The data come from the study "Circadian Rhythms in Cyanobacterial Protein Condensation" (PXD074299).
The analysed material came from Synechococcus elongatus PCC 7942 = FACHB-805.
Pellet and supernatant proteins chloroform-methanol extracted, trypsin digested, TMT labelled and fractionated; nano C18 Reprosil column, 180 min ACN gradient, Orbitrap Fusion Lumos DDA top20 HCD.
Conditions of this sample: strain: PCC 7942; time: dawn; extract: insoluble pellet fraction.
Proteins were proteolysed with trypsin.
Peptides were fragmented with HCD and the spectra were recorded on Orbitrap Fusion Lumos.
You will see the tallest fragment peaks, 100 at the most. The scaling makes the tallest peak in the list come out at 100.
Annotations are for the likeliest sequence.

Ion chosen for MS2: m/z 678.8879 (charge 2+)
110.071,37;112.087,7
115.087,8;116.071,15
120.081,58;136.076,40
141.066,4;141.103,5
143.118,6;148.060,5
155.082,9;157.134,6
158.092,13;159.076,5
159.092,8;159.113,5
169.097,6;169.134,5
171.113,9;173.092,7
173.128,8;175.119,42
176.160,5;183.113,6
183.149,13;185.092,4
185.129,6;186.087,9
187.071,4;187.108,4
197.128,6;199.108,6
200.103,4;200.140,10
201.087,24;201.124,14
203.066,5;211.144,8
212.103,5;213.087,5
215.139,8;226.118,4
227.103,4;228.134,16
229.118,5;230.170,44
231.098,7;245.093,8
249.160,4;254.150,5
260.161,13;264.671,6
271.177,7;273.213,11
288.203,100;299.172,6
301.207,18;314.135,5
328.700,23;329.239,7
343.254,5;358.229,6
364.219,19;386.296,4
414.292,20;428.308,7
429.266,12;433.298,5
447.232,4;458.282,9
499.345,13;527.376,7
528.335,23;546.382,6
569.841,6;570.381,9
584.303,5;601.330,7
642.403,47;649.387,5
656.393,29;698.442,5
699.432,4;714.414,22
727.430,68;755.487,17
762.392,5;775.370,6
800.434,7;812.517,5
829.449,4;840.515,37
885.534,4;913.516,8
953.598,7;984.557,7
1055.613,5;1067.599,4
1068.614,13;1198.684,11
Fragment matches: y8 (829.449), b1 +(+229.16)-Q (358.229), b2 +A (429.266), b3 +V (528.335), b4 +Q (656.393), b5 +A (727.430), b6 +L (840.515), b7 +L (953.598), y2-H2O (201.087), a5 (699.432), a6 (812.517), tag ion (230.170)
Proposed peptide: (+229.16)-QAVQALLNAEA
Match probability: 99%
Chemical formula: C56[13C]4H102N15[15N]O19
Error: +0.1 ppm
Residues the ladder does not order: N8-A11